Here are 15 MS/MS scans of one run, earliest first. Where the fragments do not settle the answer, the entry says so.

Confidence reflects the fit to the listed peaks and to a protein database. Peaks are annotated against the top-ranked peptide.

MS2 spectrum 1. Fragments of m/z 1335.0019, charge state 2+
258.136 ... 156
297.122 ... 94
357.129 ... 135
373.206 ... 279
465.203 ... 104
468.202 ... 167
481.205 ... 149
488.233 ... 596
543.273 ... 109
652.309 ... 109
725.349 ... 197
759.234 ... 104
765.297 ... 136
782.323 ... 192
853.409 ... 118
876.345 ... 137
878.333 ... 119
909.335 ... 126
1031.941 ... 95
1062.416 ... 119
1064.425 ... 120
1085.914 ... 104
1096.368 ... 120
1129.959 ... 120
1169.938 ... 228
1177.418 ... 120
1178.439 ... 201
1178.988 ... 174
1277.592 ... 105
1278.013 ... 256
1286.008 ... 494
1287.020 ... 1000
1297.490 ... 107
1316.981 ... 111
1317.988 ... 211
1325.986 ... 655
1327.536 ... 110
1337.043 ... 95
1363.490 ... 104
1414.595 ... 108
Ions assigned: parent-H2O++ (1325.986) | y4 (488.233) | parent-H3PO4++ (1286.008) | y3 (373.206) | b8 (782.323) | b5-H2O (481.205) | y8 (876.345) | b8-NH3 (765.297) | y10 (1062.416) | y20++ (1085.914) | b3-H2O (297.122)
Proposed sequence: EGQPSPADEKGNDS[Phospho]DGEGESDDPEK
Probability: 0.80
Other contenders: EGQPS[Phospho]PADEKGNDSDGEGESDDPEK [0.10]
Same sequence; the site is what is uncertain.

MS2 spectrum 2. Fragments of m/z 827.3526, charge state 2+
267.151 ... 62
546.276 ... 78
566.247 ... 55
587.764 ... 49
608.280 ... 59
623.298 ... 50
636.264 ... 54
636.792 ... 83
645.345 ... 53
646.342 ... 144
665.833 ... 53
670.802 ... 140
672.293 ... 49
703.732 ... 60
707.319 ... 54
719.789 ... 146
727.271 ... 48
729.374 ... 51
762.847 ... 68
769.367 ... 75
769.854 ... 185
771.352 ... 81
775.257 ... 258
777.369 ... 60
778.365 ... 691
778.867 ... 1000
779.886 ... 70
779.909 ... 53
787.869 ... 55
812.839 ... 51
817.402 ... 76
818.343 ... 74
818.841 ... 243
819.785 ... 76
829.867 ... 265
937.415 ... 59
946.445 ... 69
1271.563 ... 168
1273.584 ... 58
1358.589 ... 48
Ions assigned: parent-H3PO4++ 13C (778.867) | parent-H3PO4++ (778.365) | parent-NH3++ (818.841) | y11 (1271.563) | y12++ (719.789) | y12-H3PO4++ (670.802) | y4 (546.276) | y7 (817.402) | parent-H2O++ (818.343) | y8 (946.445) | y5 (645.345) | y10++ (587.764)
Proposed sequence: SKS[Phospho]PNNEGDVHFSR
Probability: 0.99

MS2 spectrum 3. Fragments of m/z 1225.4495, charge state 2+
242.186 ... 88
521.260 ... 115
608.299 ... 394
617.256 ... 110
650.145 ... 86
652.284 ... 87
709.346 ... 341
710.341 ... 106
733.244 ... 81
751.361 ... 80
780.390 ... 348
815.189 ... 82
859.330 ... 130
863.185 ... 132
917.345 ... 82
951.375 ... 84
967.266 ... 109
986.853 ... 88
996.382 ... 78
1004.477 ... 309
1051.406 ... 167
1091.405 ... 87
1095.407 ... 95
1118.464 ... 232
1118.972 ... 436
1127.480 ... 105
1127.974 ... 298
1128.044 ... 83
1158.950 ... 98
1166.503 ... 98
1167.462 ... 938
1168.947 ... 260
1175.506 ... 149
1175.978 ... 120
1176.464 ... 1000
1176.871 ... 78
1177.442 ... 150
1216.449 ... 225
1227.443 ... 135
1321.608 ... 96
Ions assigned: parent-H3PO4++ (1176.464) | y6 (608.299) | y8 (780.390) | y7 (709.346) | y10 (1004.477) | parent-H2O++ (1216.449) | y20-H3PO4++ (1051.406) | y16++ (859.330) | y5 (521.260) | y13 (1321.608) | y20-H2O++ (1091.405) | y18-H3PO4++ (951.375) | b6 (733.244)
Proposed sequence: YSISS[Phospho]DNS[Phospho]DTTDSHATSTSASR
Probability: 0.25
Other contenders: YS[Phospho]ISSDNS[Phospho]DTTDSHATSTSASR [0.20]; YSIS[Phospho]SDNS[Phospho]DTTDSHATSTSASR [0.15]; YS[Phospho]ISSDNSDT[Phospho]TDSHATSTSASR [0.05]
Same sequence; the site is what is uncertain.

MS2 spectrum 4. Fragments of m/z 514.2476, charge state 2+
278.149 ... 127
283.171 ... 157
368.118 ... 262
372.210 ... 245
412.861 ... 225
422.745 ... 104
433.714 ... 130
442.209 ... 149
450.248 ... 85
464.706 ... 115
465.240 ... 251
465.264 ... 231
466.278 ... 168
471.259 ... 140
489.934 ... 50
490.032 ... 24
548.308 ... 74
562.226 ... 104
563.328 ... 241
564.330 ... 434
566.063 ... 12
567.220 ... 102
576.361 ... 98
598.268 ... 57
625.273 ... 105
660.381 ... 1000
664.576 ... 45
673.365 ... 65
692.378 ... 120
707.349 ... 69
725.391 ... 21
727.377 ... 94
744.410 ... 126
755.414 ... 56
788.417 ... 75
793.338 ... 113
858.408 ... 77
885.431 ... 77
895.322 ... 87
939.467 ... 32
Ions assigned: y6 (660.381) | b3 (368.118) | y7-H3PO4++ (372.210) | y5 (563.328) | parent-H3PO4++ (465.264) | y4 (466.278) | b5 (562.226) | b8-H3PO4 (755.414)
Proposed sequence: SVT[Phospho]PPPPPR
Probability: 0.75
Other contenders: S[Phospho]VTPPPPPR [0.20]
Same sequence; the site is what is uncertain.

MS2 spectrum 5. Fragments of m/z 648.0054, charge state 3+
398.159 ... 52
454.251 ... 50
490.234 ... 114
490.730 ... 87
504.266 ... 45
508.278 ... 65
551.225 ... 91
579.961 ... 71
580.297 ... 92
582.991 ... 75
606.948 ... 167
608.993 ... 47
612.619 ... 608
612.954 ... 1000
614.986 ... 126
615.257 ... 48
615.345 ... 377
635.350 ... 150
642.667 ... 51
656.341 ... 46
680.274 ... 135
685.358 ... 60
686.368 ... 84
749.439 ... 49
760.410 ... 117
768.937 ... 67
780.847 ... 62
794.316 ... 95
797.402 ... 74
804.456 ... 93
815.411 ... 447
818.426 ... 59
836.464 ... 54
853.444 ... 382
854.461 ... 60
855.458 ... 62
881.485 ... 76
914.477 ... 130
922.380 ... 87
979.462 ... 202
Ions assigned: y15++ (853.444) | parent-H3PO4+++ (615.345) | y8 (979.462) | b6 (635.350) | y16+++ (614.986) | y13++ (760.410) | y8++ (490.234) | y15-H3PO4++ (804.456) | y8-H3PO4 (881.485) | y14-H3PO4++ (768.937) | y6-H3PO4 (685.358)
Proposed sequence: VHADLVISKPVSKS[Phospho]PER
Probability: 0.80
Other contenders: VHADLVISKPVS[Phospho]KSPER [0.10]
Same sequence; the site is what is uncertain.

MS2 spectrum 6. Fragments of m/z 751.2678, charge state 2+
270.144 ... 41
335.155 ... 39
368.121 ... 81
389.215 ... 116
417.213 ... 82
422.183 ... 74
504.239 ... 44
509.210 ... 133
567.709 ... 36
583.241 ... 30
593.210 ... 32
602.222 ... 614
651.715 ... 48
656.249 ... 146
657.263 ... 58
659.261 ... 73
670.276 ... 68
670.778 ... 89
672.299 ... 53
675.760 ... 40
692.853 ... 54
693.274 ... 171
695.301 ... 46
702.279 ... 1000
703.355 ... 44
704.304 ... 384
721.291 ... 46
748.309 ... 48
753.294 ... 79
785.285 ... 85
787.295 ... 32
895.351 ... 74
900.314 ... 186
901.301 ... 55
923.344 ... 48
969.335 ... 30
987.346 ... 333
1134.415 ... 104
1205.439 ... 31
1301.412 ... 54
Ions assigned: parent-H3PO4++ (702.279) | b5 (602.222) | y8 (987.346) | y7 (900.314) | y5 (656.249) | y4 (509.210) | y9 (1134.415) | y6 (785.285) | b4-H3PO4 (417.213) | b3 (368.121) | y3 (422.183) | b8-H3PO4 (895.351) | y10 (1301.412) | b7-H3PO4 (748.309) | y8-CH4SO (923.344) | y6-CH4SO (721.291) | b5-H3PO4 (504.239) | b3-H3PO4 (270.144) | y2 (335.155) | y9++ (567.709) | y8-H2O (969.335)
Proposed sequence: SLS[Phospho]FSDEM[Oxidation]SSC[Carbamidomethyl]R
Probability: 0.80
Other contenders: S[Phospho]LSFSDEM[Oxidation]SSC[Carbamidomethyl]R [0.20]
Same sequence; the site is what is uncertain.

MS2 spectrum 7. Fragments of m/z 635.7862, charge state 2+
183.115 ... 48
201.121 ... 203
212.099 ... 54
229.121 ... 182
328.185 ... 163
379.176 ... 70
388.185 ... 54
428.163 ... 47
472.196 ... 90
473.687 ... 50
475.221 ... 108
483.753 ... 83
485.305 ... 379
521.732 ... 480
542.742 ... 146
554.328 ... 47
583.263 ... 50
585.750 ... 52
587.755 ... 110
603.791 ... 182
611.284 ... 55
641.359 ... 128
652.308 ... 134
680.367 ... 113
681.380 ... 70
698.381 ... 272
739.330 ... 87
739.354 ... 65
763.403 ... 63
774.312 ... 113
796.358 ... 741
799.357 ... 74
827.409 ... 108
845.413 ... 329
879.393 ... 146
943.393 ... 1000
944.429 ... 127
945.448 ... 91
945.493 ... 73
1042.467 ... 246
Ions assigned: y8 (943.393) | y7 (796.358) | y9++ (521.732) | y4 (485.305) | y8-H3PO4 (845.413) | y7-H3PO4 (698.381) | y9 (1042.467) | a2 (201.121) | b2 (229.121) | parent-CH4SO++ (603.791) | b3 (328.185) | y8-CH4SO (879.393) | y5 (652.308) | y6-H3PO4 (641.359) | b4 (475.221) | y8++ (472.196) | y6 (739.330) | y5-H3PO4 (554.328)
Proposed sequence: DLVM[Oxidation]GSS[Phospho]PQLK
Probability: 0.99

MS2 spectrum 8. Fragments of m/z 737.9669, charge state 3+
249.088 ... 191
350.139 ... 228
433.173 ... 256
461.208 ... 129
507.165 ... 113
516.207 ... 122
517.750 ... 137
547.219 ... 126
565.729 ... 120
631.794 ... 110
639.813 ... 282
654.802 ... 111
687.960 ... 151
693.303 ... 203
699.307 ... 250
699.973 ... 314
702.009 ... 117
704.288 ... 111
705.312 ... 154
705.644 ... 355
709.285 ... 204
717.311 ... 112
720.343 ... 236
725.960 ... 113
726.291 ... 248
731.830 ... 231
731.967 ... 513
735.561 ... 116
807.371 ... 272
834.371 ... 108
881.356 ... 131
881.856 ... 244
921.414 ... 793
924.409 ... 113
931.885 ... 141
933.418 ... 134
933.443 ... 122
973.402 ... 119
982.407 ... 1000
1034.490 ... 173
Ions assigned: y17++ (982.407) | y8 (921.414) | parent-H2O+++ (731.967) | parent-H3PO4+++ 13C (705.644) | y11++ (639.813) | y7 (807.371) | b4-H2O (433.173) | y15++ 13C (881.856) | y6 (720.343) | y13-H3PO4++ (731.830) | b3 (350.139) | b2 (249.088) | y9 (1034.490) | parent-H3PO4+++ (705.312) | y16++ (931.885) | y9++ (517.750) | y17-H3PO4++ (933.418) | y15++ (881.356) | y8++ (461.208) | b5-H2O (547.219) | y17-H2O++ (973.402) | y18+++ (704.288)
Proposed sequence: TM[Oxidation]TTNSS[Phospho]DPFLNSGTYHSR
Probability: 0.90
Other contenders: TM[Oxidation]TTNS[Phospho]SDPFLNSGTYHSR [0.10]
Same sequence; the site is what is uncertain.

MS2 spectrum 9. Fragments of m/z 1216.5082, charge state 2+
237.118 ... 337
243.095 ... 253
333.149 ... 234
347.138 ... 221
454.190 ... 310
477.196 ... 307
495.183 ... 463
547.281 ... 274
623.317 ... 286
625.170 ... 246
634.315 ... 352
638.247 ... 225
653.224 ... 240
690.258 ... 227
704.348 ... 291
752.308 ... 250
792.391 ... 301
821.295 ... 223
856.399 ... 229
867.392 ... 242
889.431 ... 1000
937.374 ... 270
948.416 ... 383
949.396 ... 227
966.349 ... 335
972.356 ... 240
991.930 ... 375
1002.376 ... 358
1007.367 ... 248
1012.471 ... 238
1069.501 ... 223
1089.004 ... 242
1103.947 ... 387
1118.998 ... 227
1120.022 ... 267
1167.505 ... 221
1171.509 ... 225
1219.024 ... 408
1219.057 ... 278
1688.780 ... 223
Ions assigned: y9 (889.431) | y6 (634.315) | int. PGDSP (454.190) | y8 (792.391) | y5 (547.281) | b10-H2O (867.392) | parent-H3PO4++ (1167.505)
Proposed sequence: SSPGDSPSAVS[Phospho]PNLS[Phospho]PSASPTSSR
Probability: 0.15
Other contenders: S[Phospho]SPGDSPSAVSPNLS[Phospho]PSASPTSSR [0.10]; SS[Phospho]PGDSPSAVSPNLS[Phospho]PSASPTSSR [0.05]; SSPGDS[Phospho]PSAVSPNLS[Phospho]PSASPTSSR [0.05]
Same sequence; the site is what is uncertain.

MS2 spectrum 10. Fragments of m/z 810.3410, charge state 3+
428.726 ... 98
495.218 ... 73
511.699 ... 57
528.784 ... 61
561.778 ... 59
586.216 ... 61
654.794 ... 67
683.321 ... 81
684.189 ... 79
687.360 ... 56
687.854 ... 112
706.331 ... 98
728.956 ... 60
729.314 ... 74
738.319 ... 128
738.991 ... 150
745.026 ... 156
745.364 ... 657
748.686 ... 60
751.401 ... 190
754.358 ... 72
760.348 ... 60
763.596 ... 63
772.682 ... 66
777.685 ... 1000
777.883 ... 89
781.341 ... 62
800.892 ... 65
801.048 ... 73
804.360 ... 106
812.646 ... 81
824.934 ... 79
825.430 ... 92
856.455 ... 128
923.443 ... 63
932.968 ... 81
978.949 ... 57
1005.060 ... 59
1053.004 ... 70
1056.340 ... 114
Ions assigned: parent-H3PO4+++ (777.685) | y14++ (751.401) | b13-H3PO4++ (738.319) | y8 (856.455) | b8 (1056.340) | y8++ (428.726) | y15++ 13C (825.430) | y17++ (932.968) | y15++ (824.934) | y10++ (528.784) | y13++ (687.360)
Proposed sequence: S[Phospho]ES[Phospho]TSEFKPGYSLHDTSVAVK
Probability: 0.45
Other contenders: S[Phospho]EST[Phospho]SEFKPGYSLHDTSVAVK [0.20]; S[Phospho]ESTS[Phospho]EFKPGYSLHDTSVAVK [0.10]; SES[Phospho]T[Phospho]SEFKPGYSLHDTSVAVK [0.10]
Same sequence; the site is what is uncertain.

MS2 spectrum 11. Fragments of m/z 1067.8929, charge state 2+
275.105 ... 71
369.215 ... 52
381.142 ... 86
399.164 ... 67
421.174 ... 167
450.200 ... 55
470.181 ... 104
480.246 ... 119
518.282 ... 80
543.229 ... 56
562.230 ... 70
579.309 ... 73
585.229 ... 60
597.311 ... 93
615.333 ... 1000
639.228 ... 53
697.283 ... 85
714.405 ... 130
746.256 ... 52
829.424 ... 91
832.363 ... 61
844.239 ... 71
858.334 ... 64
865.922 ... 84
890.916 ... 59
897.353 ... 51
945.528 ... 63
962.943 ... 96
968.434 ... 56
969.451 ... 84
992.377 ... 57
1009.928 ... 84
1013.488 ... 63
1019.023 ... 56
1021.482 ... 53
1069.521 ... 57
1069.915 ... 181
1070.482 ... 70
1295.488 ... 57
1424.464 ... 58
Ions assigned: y5 (615.333) | int. YQE (421.174) | y6 (714.405) | y7 (829.424) | y4 (518.282) | y14-H3PO4++ (858.334) | y9-H3PO4 (1013.488) | y11-H3PO4 (1295.488) | b4 (450.200)
Proposed sequence: SAYQEYDS[Phospho]DS[Phospho]DVPEELK
Probability: 0.60
Other contenders: SAYQEY[Phospho]DSDS[Phospho]DVPEELK [0.20]; SAYQEY[Phospho]DS[Phospho]DSDVPEELK [0.15]
Same sequence; the site is what is uncertain.

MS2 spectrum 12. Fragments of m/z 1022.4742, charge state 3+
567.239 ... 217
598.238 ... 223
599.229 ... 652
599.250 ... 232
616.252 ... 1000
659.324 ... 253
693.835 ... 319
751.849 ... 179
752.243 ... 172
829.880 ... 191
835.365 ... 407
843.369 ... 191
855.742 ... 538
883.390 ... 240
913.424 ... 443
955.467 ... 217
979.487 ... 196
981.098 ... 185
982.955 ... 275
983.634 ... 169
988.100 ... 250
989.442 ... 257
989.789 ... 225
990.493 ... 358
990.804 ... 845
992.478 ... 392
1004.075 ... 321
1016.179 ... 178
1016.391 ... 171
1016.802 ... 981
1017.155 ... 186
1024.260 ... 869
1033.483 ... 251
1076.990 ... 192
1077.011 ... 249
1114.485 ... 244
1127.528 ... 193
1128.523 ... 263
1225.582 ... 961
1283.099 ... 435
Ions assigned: b6 (616.252) | parent-NH3+++ (1016.802) | y23++ (1225.582) | b6-NH3 (599.229) | b9 (913.424) | y13-H3PO4++ (693.835) | y18++ (982.955) | y12++ (659.324) | y19++ (1033.483) | y20++ (1077.011) | b6-H2O (598.238) | y21++ (1127.528)
Proposed sequence: GTDDLNPVTSTPAKPSS[Phospho]PPPEFSFNTPGK
Probability: 0.50
Other contenders: GTDDLNPVTSTPAKPSSPPPEFS[Phospho]FNTPGK [0.20]; GTDDLNPVTSTPAKPSSPPPEFSFNT[Phospho]PGK [0.15]; GTDDLNPVTSTPAKPS[Phospho]SPPPEFSFNTPGK [0.05]
Same sequence; the site is what is uncertain.

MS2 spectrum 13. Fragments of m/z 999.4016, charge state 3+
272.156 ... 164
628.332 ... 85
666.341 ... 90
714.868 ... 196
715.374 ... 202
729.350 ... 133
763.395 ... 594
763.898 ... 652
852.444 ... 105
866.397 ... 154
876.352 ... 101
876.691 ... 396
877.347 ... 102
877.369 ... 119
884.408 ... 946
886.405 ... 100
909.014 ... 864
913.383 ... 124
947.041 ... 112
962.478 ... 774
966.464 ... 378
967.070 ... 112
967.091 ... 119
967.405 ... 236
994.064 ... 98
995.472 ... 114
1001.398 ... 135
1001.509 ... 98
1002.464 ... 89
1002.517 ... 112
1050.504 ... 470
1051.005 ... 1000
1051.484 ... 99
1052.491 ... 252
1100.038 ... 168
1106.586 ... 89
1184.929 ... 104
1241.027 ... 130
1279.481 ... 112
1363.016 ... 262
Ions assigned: y25+++ (909.014) | y25++ (1363.016) | b3 (272.156) | y21++ (1184.929) | b7 (628.332)
Proposed sequence: TGLPATSAMDEGLTSGHSDWS[Phospho]VGSEES[Phospho]K
Probability: 0.10
Other contenders: TGLPATSAMDEGLTSGHS[Phospho]DWS[Phospho]VGSEESK [0.10]; TGLPATSAMDEGLTSGHSDWS[Phospho]VGS[Phospho]EESK [0.10]; TGLPATSAMDEGLTS[Phospho]GHSDWS[Phospho]VGSEESK [0.05]
Same sequence; the site is what is uncertain.

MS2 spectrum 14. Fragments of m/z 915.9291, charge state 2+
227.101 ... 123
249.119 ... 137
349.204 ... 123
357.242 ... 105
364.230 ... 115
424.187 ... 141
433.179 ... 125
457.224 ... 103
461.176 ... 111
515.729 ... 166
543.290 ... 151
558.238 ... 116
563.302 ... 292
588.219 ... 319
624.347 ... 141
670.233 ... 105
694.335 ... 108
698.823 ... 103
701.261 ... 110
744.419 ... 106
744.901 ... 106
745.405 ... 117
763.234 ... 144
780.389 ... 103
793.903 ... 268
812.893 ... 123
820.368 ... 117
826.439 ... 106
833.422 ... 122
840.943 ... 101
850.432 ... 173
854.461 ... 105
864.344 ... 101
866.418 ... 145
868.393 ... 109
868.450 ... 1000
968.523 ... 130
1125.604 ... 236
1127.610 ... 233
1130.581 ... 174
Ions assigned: y8 (868.450) | y10 (1130.581) | y8-H2O (850.432) | y5 (543.290) | y6-H2O (624.347) | b2 (249.119) | b5 (701.261) | b6 (864.344)
Proposed sequence: TFS[Phospho]VWYVPEVTGTHK
Probability: 0.60
Other contenders: T[Phospho]FSVWYVPEVTGTHK [0.25]
Same sequence; the site is what is uncertain.

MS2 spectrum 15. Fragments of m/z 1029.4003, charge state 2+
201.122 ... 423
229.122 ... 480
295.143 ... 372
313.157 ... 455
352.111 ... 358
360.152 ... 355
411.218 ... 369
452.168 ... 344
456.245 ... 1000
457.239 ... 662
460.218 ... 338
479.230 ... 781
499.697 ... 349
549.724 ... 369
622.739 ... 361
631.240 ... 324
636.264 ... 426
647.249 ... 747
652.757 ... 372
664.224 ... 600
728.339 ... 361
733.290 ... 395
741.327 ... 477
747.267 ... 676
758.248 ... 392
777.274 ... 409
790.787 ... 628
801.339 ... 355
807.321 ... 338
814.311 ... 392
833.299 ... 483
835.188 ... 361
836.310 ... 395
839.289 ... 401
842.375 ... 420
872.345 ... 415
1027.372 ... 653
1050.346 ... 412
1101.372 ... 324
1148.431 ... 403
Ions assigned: b4 (456.245) | b2 (229.122) | y6-H3PO4 (741.327) | y2 (313.157) | a2 (201.122) | b8 (842.375) | y6 (839.289) | y2-H2O (295.143) | int. PDF (360.152) | y3 (460.218)
Proposed sequence: DILNPDSSM[Oxidation]ETS[Phospho]PDFFF
Probability: 0.80

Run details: Origin (species): Homo sapiens. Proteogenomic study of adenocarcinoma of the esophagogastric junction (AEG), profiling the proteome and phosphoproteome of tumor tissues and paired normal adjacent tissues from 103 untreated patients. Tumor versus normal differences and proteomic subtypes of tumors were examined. The digestion used trypsin. MS used: autoflex.